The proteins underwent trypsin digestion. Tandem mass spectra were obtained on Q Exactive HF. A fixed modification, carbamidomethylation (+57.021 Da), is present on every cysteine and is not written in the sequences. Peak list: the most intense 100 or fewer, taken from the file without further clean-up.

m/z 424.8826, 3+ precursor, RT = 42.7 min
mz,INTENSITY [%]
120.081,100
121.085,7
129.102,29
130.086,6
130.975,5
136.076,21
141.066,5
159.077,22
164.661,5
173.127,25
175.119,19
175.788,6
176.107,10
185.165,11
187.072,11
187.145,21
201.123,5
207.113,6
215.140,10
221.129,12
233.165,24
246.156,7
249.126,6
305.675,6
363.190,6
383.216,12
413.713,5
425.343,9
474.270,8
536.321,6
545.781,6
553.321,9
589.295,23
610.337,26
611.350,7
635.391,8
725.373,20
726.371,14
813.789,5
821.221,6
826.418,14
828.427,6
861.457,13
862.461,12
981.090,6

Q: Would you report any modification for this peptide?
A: None.

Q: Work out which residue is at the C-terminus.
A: Arginine, symbol R.

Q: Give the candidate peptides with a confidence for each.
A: DAIFTDGGIHAR - 0.99

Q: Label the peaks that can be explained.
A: y1 at 175.119, y2 at 246.156, y3 at 383.216, y5 at 553.321, y6 at 610.337, y6 2+ at 305.675, y7 at 725.373, y7 2+ at 363.190, y8 at 826.418, y8 2+ at 413.713, b2 at 187.072, a2 at 159.077, int(FT-CO) at 221.129, int(FT) at 249.126, imm. F at 120.081, imm. F isotope at 121.085, y7 isotope at 726.371

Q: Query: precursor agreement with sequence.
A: Referenced to the computed m/z of 424.8826, the error is +0.1 ppm.

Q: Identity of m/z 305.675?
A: At m/z 305.675 the ion is y6 2+, which denotes the last 6 residues (GGIHAR), charge 2+.